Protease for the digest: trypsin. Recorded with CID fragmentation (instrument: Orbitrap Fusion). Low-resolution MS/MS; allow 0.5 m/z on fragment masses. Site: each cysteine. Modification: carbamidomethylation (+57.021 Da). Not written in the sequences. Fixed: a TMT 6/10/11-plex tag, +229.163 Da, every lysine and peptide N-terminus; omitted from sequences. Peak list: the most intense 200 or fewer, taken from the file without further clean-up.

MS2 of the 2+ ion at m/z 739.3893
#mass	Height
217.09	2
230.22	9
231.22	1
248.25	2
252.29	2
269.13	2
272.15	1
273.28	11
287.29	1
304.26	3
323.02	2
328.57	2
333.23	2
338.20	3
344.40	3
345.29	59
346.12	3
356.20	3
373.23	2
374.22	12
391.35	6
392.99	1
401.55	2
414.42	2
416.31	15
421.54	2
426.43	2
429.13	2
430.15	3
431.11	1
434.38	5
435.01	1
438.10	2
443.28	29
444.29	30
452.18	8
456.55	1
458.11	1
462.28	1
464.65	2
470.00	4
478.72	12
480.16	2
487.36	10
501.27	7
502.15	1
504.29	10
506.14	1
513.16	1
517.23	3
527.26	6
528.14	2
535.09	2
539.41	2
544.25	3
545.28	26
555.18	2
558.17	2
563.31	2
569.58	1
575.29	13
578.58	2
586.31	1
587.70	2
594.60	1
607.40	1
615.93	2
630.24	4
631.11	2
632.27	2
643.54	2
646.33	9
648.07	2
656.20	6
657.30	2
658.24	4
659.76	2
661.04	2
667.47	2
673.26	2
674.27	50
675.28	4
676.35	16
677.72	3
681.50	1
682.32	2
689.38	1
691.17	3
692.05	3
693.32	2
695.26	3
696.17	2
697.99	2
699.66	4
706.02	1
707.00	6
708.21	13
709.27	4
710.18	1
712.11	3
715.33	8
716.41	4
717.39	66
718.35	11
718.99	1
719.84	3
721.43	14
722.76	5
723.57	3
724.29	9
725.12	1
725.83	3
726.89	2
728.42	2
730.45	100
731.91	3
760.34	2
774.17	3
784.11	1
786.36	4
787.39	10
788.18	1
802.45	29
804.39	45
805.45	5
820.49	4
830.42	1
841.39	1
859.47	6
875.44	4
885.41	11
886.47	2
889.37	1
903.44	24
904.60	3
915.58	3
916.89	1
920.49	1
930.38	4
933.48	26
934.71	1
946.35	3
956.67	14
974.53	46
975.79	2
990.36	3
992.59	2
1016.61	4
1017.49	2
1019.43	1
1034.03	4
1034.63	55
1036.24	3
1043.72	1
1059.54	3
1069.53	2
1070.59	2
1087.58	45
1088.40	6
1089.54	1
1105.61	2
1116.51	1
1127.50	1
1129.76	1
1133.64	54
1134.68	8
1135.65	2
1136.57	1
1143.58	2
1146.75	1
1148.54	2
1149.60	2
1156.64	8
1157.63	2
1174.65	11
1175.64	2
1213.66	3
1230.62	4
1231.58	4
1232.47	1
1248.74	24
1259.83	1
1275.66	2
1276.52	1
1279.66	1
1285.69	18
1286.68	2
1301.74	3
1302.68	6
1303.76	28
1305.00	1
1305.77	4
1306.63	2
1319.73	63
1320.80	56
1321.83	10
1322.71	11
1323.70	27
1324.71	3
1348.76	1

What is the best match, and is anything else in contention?
DVTEQTALSER
Match confidence: near certain

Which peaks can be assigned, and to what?
730.45 [parent-H2O++] | 345.29 [b1+] | 1034.63 [y9+] | 1133.64 [y10+] | 674.27 [b4+] | 974.53 [b7+] | 804.39 [y7+] | 1087.58 [b8+] | 444.29 [b2+] | 802.45 [b5+] | 1303.76 [b10+] | 545.28 [b3+] | 933.48 [y8+] | 903.44 [b6+] | 1285.69 [b10-H2O+] | 676.35 [y6+] | 416.31 [a2+] | 575.29 [y5+] | 374.22 [y3-NH3+] | 885.41 [b6-H2O+] | 1174.65 [b9+] | 787.39 [y7-NH3+] | 504.29 [y4+] | 487.36 [y4-NH3+] | 646.33 [a4+] | 1134.68 [y10+ 13C] | 1156.64 [b9-H2O+] | 527.26 [b3-H2O+] | 1088.40 [b8+ 13C] | 391.35 [y3+] | 805.45 [y7+ 13C] | 1016.61 [y9-H2O+] | 786.36 [y7-H2O+] | 675.28 [b4+ 13C] | 875.44 [a6+] | 304.26 [y2+] | 904.60 [b6+ 13C] | 373.23 [y3-H2O+] | 1275.66 [a10+] | 1175.64 [b9+ 13C] | 528.14 [b3-H2O+ 13C]

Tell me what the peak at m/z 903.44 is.
Peak at m/z 903.44, assigned b6+: the first 6 residues (DVTEQT), charge 1+.

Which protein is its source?
histidine kinase (PAPYR_8512, A0ABQ8UAJ3), residues 452 to 462; it is shared, with other genes numbering 1.

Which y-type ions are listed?
y2, y3, y4, y5, y6, y7, y8, y9 and y10.